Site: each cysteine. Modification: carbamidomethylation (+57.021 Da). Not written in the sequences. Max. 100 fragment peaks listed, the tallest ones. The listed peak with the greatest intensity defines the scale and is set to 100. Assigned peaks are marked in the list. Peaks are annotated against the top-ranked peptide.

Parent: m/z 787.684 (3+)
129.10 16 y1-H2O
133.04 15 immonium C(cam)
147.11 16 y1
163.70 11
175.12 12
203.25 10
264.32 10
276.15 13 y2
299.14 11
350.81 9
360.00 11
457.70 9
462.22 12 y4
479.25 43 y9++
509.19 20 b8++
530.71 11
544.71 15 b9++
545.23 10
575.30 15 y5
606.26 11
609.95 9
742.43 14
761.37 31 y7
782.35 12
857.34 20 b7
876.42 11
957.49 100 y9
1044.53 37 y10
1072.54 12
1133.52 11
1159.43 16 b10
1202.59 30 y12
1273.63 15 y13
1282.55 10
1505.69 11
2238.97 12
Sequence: EM(ox)EHNTVCAAGTSPVGEIGEEK
Chance of being right: 99%
Other candidates: none
Calculated monoisotopic mass: 2360.0260 Da; Explained intensity: 66%; Cleavages seen: 11 of 21; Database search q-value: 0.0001; Source protein: Protein SON (SON, P18583); Protein positions: 1544-1565; Species: Homo sapiens; Residues whose order the peaks leave open: E1-V7, G11-T12, P14-V15, G16-E17, G19-E20

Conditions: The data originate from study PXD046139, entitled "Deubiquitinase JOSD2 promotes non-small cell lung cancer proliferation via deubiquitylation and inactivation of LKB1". In terms of species, the sample is from Homo sapiens. Experimental condition: material: cell lysate affinity pull-down. The protein sample was treated with trypsin for digestion. Instrument = Q Exactive Plus; fragmentation = HCD.